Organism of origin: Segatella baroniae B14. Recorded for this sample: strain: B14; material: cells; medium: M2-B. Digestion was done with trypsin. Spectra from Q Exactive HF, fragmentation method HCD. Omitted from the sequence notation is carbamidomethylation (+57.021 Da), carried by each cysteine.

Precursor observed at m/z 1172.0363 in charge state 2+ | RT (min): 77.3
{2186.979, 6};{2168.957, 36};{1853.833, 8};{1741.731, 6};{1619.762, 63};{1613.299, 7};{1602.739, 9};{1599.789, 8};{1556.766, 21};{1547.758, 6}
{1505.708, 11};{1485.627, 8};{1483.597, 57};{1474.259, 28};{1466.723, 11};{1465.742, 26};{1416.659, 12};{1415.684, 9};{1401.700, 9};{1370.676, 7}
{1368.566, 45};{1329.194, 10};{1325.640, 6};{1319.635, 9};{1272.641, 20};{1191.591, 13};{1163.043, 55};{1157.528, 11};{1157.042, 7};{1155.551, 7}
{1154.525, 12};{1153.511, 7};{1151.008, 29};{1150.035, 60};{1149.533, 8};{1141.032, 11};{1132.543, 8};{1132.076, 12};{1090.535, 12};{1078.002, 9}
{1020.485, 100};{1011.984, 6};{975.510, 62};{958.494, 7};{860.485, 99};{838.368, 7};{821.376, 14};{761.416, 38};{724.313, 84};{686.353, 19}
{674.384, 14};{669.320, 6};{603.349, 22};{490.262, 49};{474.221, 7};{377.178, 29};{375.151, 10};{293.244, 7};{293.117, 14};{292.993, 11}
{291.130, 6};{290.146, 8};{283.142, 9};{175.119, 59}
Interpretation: TSDAVLDNWQTDDVSAILSDR with a sodium ion in place of a proton (+21.982 Da) (unlocalised) - 0.90
Protein: Outer membrane protein (PBR_0332, D8DXY3); Observed mass: 2342.058 Da
Fragment ions: 175.12 (y1); 290.15 (y2); 377.18 (y3); 490.26 (y4); 603.35 (y5); 674.38 (y6); 761.42 (y7); 860.49 (y8); 975.51 (y9); 1090.54 (y10); 1191.59 (y11); 1319.64 (y12); 1505.71 (y13); 1619.76 (y14); 1020.49 (y18++); 1078.00 (y19++); 375.15 (b4); 474.22 (b5); 724.31 (b7); 1368.57 (b12); 1483.60 (b13); 1853.83 (b17); 2168.96 (b20); 958.49 (y9-NH3); 1602.74 (y14-NH3); 1011.98 (y18-NH3++); 1163.04 (parent-H2O++)